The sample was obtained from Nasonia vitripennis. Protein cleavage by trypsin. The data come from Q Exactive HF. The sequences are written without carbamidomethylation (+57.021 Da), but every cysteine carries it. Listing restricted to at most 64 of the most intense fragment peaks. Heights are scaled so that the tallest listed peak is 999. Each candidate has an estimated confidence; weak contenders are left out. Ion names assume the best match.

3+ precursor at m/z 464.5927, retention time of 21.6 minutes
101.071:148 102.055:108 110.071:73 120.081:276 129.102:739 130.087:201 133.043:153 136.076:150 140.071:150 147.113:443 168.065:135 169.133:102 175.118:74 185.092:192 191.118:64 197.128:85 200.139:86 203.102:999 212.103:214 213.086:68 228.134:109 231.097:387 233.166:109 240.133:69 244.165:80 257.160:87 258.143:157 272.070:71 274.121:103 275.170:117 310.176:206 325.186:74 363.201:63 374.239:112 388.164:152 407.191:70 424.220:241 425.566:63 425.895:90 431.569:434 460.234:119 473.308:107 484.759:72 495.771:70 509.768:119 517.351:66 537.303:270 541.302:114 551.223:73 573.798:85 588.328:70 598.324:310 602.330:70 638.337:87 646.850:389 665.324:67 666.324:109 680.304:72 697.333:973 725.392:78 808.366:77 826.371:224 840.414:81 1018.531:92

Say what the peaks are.
mz,ion
147.113,y1 +K
275.170,y2 +Q
374.239,y3 +V
473.308,y4 +V
588.328,y5 +D
725.392,y6 +H
363.201,y6(2+)
840.414,y7 +D
484.759,y8(2+) +K
541.302,y9(2+) +L
598.324,y10(2+) +N
646.850,y11(2+) +P
431.569,y11(3+)
197.128,b2 +VP
460.234,b8(2+)
1018.531,b9 +V
509.768,b9(2+)
129.102,y1-H2O
130.087,y1-NH3
257.160,y2-H2O
258.143,y2-NH3
638.337,y11-NH3(2+)
325.186,b6-H2O(2+)
169.133,a2
101.071,imm(Q)
110.071,imm(H)

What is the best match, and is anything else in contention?
VPNLKDHDVVQK
Certainty: confident, 99%
Probable second peptide in the scan: TECLNYK/2 at m/z 464.22, with b2 231.097, y2 310.176, y3 424.220, y4 537.303, y5 697.333, y6 826.371